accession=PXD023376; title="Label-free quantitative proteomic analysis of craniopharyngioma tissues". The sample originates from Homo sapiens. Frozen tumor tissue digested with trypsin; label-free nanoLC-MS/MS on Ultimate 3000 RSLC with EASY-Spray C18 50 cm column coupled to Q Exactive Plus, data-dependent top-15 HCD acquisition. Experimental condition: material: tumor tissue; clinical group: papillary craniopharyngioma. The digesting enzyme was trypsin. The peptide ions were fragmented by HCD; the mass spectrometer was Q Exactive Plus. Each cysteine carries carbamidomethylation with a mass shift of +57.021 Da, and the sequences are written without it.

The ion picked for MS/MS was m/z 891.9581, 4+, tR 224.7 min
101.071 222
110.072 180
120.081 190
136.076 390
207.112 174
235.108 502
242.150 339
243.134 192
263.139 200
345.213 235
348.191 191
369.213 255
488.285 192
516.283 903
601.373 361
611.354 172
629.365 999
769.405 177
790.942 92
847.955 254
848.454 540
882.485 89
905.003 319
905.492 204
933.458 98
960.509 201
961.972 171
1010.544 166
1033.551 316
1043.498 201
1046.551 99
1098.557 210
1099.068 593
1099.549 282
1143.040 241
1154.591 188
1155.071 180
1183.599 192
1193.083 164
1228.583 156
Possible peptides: {"LEIGQDLIQVAVAQYADTVRPEFYFNTHPTK selected as M+1": "75%", "LEIGQDLIQVAVAQ[+0.9840]YADTVRPEFYFNTHPTK": "10%"}
Deamidation and a 13C precursor both add about 1 Da.
Source protein: Collagen alpha-3(VI) chain (COL6A3, P12111)
Matched peaks (best match): {"101.071": "immonium Q", "110.072": "immonium H", "120.081": "immonium F", "136.076": "immonium Y", "242.150": "int(AVA)", "243.134": "b2", "345.213": "y3", "769.405": "b7", "882.485": "b8", "961.972": "y16++", "1010.544": "b9", "1043.498": "y17++", "1143.040": "y19++", "1183.599": "y20-H2O++"}